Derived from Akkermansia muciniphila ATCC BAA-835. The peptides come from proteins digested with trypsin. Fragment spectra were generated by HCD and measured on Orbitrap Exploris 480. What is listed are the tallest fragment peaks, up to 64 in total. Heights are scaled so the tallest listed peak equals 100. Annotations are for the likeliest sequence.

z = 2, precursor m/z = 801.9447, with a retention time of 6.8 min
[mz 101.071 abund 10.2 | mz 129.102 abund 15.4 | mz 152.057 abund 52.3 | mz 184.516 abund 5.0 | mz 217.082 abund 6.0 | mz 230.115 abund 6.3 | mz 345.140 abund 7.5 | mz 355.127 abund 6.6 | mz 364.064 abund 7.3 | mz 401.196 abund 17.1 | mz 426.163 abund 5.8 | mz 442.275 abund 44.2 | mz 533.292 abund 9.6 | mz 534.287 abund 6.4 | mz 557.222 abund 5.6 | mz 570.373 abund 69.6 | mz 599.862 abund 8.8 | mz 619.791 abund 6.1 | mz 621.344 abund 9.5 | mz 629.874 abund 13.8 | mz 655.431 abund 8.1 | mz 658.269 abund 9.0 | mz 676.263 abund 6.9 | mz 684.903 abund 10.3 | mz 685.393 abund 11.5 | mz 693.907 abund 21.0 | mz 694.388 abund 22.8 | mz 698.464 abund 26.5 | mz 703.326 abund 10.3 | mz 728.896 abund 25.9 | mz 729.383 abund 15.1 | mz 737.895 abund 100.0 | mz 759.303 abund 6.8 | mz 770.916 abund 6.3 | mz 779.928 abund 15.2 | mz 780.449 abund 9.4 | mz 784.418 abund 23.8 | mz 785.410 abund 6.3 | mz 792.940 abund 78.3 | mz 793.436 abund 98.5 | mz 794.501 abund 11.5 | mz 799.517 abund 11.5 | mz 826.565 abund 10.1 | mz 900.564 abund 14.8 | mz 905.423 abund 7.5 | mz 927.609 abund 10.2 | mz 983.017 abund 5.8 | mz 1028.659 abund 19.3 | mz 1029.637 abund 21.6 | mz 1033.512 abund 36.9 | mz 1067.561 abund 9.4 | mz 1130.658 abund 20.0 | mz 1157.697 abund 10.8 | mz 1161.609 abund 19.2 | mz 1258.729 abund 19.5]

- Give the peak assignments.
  [(101.071, "imm. Q"), (129.102, "y1-H2O"), (217.082, "b2"), (230.115, "QT internal"), (345.140, "b3"), (557.222, "b5-H2O"), (570.373, "y5"), (629.874, "y11++"), (658.269, "b6-H2O"), (684.903, "y12-H2O++"), (685.393, "y12-NH3++"), (693.907, "y12++"), (698.464, "y6"), (728.896, "b13++"), (759.303, "b7-H2O"), (792.940, "parent-H2O++"), (793.436, "parent-NH3++"), (826.565, "y7"), (905.423, "b8"), (927.609, "y8"), (1028.659, "y9"), (1033.512, "b9"), (1157.697, "y10"), (1258.729, "y11")]

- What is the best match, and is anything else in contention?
  1. SEQTETTKKPGLRK (99%)

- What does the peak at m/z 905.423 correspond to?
  m/z: 905.423 | Ion: b8 | Description: the first 8 residues (SEQTETTK), charge 1+

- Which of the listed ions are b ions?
  b2, b3, b8, b9 and b13.

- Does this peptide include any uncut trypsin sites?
  2 missed, following K8 and R13.

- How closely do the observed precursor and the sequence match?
  Theoretical m/z = 801.9441, thus error = +0.7 ppm.